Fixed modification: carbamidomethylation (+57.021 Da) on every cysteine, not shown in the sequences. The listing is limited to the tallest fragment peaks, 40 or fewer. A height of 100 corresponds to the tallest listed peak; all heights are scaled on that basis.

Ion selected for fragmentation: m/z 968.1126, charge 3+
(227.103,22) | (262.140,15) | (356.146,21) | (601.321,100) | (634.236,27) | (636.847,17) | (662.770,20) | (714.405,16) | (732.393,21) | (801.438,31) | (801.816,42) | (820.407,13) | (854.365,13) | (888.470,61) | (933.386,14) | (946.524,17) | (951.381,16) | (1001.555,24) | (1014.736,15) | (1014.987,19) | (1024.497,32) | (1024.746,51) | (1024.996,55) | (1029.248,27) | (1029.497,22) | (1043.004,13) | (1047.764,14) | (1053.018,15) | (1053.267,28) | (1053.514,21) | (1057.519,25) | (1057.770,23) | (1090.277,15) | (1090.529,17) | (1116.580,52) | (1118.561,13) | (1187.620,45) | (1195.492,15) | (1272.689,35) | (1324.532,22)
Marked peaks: [(601.321, "y5"), (888.470, "y8"), (1116.580, "y10"), (1187.620, "y11"), (801.816, "b14(2+)"), (801.438, "y7"), (634.236, "int PEEYD"), (1001.555, "y9"), (227.103, "int PE"), (1324.532, "b12"), (356.146, "int PEE"), (662.770, "b12(2+)"), (714.405, "y6"), (1195.492, "b11"), (262.140, "y2"), (854.365, "b8")]
Proposed sequence: YGMRGMSADPEEYDLADLSSLPEIDK 90%
PTMs: none; Theoretical neutral mass: 2901.3048 Da; Share of listed intensity explained: 50%; Backbone bonds with an ion: 12 of 25; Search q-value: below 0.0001; From protein: NADPH--cytochrome P450 reductase (Por, P37040); Position in protein: 105-130; Order taken from the database: Y1-A8, D9-E11, Y13-D14, P22-I24, D25-K26

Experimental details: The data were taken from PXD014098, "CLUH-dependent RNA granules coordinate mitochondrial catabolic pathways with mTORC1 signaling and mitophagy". Sample: Mus musculus. Experimental condition: material: primary hepatocytes; genotype: liver-specific Cluh knockout. The digest was prepared with trypsin. Fragmentation was carried out by HCD, with Q Exactive as the instrument.